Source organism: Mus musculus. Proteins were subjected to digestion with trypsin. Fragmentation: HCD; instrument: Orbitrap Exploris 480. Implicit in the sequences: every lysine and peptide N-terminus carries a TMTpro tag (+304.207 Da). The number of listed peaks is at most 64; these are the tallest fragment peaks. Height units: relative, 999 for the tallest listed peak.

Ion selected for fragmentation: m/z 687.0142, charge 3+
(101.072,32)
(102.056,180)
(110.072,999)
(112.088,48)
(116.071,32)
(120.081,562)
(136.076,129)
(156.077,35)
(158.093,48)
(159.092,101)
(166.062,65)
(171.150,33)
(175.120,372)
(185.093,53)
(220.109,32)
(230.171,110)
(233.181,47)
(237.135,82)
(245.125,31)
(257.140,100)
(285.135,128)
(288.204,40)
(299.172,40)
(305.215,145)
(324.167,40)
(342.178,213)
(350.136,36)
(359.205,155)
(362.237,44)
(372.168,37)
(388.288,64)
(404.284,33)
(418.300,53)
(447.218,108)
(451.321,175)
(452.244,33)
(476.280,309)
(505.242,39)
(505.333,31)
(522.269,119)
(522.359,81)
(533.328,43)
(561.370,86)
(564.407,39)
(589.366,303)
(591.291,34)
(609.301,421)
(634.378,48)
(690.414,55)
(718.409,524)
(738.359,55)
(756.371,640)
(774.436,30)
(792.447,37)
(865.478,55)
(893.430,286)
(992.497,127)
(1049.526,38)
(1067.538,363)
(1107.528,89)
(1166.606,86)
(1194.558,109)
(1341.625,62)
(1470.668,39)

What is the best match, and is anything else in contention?
GNLEFSDVHFSYPSR (0.99)

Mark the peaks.
102.056,immonium E
110.072,immonium H
112.088,immonium R-NH3
120.081,immonium F
136.076,immonium Y
158.093,y1-NH3
175.120,y1
185.093,internal PS
237.135,internal VH
245.125,y2-NH3
257.140,internal HF-CO
285.135,internal HF
305.215,intact tag
342.178,y3-NH3
350.136,internal FSD
359.205,y3
362.237,b1
372.168,internal HFS
447.218,y7++
476.280,b2
505.242,y4-NH3
522.269,y4
561.370,a3
589.366,b3
591.291,y5-H2O
609.301,y5
690.414,a4
718.409,b4
738.359,y6-H2O
756.371,y6
865.478,b5
893.430,y7
992.497,y8
1049.526,b7-H2O
1067.538,b7
1107.528,y9
1166.606,b8
1194.558,y10
1341.625,y11
1470.668,y12